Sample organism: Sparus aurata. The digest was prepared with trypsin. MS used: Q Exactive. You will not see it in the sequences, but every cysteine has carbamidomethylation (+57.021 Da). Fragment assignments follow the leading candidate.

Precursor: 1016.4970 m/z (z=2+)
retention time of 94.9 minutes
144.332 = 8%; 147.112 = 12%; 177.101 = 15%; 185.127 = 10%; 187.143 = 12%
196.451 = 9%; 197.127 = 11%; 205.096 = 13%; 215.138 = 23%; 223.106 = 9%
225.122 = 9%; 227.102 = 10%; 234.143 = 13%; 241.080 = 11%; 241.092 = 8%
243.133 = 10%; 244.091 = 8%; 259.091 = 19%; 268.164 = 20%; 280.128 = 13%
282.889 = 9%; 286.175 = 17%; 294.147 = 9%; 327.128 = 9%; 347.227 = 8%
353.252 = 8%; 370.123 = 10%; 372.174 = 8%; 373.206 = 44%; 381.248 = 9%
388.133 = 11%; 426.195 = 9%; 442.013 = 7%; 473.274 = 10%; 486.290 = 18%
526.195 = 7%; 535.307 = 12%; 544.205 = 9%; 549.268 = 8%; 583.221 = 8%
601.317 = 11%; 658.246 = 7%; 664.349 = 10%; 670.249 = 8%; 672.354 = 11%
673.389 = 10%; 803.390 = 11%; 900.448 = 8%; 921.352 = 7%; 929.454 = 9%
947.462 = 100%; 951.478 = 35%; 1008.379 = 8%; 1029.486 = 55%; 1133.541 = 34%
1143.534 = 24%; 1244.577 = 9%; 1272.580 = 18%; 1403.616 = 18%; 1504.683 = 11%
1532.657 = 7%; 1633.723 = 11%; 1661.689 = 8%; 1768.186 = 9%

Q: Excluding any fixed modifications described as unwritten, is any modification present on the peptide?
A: Modifications to report: none.

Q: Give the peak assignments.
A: 147.112 is y1 +K, 234.143 is y2 +S, 347.227 is y3 +L, 535.307 is y5 +ST, 664.349 is y6 +E, 947.462 is y9 +PAD, 1133.541 is y10 +W, 1504.683 is y13 +DQQ, 1633.723 is y14 +E, 185.127 is b2 +LA, 286.175 is b3 +T, 929.454 is y9-H2O, 1244.577 is y11-NH3, 268.164 is b3-H2O, 381.248 is b4-H2O

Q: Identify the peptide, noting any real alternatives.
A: LATIEDQQWPADESTLSK (secure, 99%)

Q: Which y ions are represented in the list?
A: y1, y2, y3, y5, y6, y9, y10, y13 and y14.